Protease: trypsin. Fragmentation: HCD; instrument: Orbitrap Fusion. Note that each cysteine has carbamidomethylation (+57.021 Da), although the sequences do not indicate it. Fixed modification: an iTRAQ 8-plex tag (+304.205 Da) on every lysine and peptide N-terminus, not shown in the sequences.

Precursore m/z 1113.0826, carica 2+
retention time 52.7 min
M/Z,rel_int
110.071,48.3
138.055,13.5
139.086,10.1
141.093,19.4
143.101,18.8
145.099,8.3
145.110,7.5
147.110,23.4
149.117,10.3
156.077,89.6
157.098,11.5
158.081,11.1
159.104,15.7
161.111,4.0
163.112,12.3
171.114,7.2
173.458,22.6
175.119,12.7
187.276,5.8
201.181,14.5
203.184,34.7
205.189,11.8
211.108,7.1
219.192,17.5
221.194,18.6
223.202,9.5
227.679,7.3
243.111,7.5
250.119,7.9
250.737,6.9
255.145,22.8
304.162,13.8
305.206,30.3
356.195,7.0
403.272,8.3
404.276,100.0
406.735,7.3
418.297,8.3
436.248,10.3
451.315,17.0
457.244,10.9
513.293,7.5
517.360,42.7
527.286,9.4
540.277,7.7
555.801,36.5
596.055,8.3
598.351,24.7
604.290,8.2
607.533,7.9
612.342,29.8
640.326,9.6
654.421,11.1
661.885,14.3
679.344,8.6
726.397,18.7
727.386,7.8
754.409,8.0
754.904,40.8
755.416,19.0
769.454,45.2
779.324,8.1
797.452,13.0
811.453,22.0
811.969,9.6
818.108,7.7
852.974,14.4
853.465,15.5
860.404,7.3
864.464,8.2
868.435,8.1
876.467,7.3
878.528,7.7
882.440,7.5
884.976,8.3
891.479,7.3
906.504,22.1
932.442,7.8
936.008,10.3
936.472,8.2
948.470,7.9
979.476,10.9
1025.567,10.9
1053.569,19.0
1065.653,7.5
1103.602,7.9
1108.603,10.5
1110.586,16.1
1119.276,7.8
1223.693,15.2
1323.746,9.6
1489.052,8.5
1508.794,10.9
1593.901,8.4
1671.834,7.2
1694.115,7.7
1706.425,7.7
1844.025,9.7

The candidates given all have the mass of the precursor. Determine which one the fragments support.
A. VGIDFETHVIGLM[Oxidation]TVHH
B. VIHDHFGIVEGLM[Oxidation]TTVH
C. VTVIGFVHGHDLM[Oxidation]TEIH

Answer: B
The number of matched b and y ions is 2 for A, 19 for B and 2 for C.

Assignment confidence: 0.99
Annotated peaks:
110.071,H immonium
156.077,y1
255.145,y2
356.195,y3
404.276,b1
457.244,y4
517.360,b2
540.277,y5-CH4SO
612.342,b8++
654.421,b3
661.885,b9++
726.397,b10++
754.904,b11++
769.454,b4
811.453,b12++
884.976,b13++
906.504,b5
1053.569,b6
1110.586,b7
1223.693,b8
1508.794,b11